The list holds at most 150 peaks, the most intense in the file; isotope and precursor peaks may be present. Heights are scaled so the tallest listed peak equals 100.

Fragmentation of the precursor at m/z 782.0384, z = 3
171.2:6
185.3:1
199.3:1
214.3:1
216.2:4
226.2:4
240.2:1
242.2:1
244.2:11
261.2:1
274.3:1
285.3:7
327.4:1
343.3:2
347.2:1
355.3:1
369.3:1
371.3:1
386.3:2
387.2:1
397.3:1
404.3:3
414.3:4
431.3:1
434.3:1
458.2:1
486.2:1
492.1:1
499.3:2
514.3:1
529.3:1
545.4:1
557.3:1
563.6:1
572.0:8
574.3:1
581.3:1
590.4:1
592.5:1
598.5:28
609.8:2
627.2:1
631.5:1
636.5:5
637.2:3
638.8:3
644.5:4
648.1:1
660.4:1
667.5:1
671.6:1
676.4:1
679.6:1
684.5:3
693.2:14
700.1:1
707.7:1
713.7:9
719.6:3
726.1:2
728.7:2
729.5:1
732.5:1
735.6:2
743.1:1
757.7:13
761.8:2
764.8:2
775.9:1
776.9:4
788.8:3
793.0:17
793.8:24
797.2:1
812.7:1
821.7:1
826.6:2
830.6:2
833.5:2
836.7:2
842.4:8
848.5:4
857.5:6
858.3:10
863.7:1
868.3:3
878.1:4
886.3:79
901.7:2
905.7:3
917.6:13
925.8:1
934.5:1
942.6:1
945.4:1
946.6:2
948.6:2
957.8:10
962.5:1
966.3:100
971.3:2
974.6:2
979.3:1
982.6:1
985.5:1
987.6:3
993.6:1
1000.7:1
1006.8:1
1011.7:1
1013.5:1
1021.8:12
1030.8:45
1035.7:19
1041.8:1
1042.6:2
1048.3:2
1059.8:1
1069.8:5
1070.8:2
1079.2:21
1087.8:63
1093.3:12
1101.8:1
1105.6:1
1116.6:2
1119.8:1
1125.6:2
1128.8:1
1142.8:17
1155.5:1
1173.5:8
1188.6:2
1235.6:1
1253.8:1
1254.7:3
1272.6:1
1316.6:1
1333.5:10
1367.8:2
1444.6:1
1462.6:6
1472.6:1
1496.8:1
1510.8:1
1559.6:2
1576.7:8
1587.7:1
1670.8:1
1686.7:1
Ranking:
1. AVNEC[Carbamidomethyl]GEAEIEC[Carbamidomethyl]RLDVRVPQ: 99%
Precursor mass error: -0.6 ppm | Share of listed intensity explained: 58% | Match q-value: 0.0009 | From protein: Myosin-binding protein C, cardiac-type (MYBPC3, A0ABM5F9V1) | Protein positions: 1270-1289
Peak annotations: 171.2 b2, 226.2 y2-18, 244.2 y2, 285.3 b3, 414.3 b4, 572.0 y9^2 or y14^3, 598.5 y5, 636.5 y10^2, 644.5 y16^3, 693.2 y11^2, 713.7 y6, 757.7 y12^2, 793.0 y13^2, 848.5 y14-18^2, 857.5 y14^2, 886.3 y15^2, 966.3 y16^2, 1021.8 y17-18^2, 1030.8 y17^2, 1087.8 y18^2, 1125.6 y9-17, 1142.8 y9

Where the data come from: Sample from Pogona vitticeps. The peptides result from digestion with trypsin. Mass spectrometer used: Orbitrap Fusion Lumos. Expect fragment mass errors of up to 0.5 m/z.